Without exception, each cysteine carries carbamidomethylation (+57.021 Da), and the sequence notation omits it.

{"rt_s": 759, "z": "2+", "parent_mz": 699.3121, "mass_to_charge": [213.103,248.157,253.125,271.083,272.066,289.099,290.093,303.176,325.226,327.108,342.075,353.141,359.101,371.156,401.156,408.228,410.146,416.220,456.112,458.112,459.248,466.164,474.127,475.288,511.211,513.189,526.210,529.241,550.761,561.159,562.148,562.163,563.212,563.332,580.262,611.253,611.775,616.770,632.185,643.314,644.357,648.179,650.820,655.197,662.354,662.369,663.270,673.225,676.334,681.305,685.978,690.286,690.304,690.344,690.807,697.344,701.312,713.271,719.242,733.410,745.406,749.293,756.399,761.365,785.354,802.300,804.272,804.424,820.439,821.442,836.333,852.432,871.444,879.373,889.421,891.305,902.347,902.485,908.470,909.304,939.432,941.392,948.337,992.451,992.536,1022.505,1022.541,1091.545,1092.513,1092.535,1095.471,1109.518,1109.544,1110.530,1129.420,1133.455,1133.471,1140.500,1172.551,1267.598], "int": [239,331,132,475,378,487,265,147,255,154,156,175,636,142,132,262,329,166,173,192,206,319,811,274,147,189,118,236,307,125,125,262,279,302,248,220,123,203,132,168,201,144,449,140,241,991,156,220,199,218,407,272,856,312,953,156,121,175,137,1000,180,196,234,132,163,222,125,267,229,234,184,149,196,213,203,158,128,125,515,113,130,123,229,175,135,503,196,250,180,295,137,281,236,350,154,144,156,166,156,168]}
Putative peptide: QCSDSSATEALTK
How sure: 99%
Calculated mass: 1396.6140 Da; Mass error: -3.1 ppm; Intensity explained: 36%; Bonds covered: 6 of 12; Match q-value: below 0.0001; Protein match: Stalled ribosome sensor GCN1 (Gcn1, E9PVA8); Residues: 328-340; Observed mass: 1396.610 Da; Order not shown by the fragments: Q1-C2, D4-S5, T8-L11, T12-K13
Assigned peaks: 248.157 (y(2)) | 271.083 (b(2)-18) | 272.066 (b(2)-17) | 289.099 (b(2)) | 359.101 (b(3)-17) | 474.127 (b(4)-17) | 561.159 (b(5)-17) | 644.357 (y(6)-18) | 662.369 (y(6)) | 690.304 (parent-18^2) | 690.807 (parent-17^2) | 719.242 (b(7)-17) | 733.410 (y(7)) | 820.439 (y(8)) | 821.442 (y(8) iso1) | 948.337 (b(9)-18) | 1022.505 (y(10)) | 1092.513 (y(11)-17) | 1109.544 (y(11)) | 1133.455 (b(11)-17)

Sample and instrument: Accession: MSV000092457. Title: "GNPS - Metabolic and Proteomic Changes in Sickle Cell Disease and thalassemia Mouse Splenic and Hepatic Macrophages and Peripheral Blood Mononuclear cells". The origin of the sample is Mus musculus. The study asks how macrophage metabolism and proteome are reprogrammed in two mouse models of beta-globin disorders: Berkeley sickle cell mice (Berk-ss) and beta-thalassemia mice (Hbbth3/+). Both are compared with background C57BL6/J mice. Spleen macrophages, liver macrophages and peripheral blood mononuclear cells were profiled by metabolomics and proteomics. The sample: material: spleen macrophages; health: beta-thalassemia; genotype: Hbbth3/+ (heterozygous beta1/beta2 globin deletion). Protease for the digest: trypsin. Note that the instrument was timsTOF Pro 2.